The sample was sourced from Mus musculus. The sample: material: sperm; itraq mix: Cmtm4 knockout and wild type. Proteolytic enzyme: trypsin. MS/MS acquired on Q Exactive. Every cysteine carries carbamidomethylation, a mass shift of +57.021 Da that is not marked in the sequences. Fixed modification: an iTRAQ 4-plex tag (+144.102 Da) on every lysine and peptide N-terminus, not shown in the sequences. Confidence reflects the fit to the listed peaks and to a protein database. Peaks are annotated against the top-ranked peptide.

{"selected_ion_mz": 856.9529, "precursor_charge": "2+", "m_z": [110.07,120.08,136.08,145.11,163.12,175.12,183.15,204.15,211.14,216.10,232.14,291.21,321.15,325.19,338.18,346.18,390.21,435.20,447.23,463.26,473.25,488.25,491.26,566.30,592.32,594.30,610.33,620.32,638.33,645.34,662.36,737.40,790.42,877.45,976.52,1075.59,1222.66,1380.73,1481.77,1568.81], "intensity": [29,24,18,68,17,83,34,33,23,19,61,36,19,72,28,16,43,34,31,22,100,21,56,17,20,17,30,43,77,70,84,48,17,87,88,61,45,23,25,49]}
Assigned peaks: y1 175.12, y2 338.18, y5 662.36, y6 790.42, y7 877.45, y8 976.52, y9 1075.59, y10 1222.66, y12 1380.73, y13 1481.77, b1 232.14, b3 390.21, b4 491.26, b5 638.33, b6 737.40, y2-NH3 321.15, y3-NH3 435.20, y5-NH3 645.34, b4-H2O 473.25, b5-H2O 620.32, a1 204.15, a4 463.26, a5 610.33, internal-PL-CO 183.15, internal-PL 211.14, internal-SQ 216.10, internal-PLN 325.19, internal-PLNY 488.25, Imm-F 120.08, Imm-Y 136.08, tag ion 145.11
Leading candidate: STGTFVVSQPLNYR 99%
Mods: only the fixed ones; Formula: C74[13C]3H121N20[15N]O23; Mass error: -6.0 ppm; Explained intensity: 86%; Bonds covered: 11 of 13; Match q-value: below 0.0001; Protein match: 4-trimethylaminobutyraldehyde dehydrogenase (Aldh9a1, Q9JLJ2); Residues: 2-15; Taxon: Mus musculus; Order not shown by the fragments: P10-N12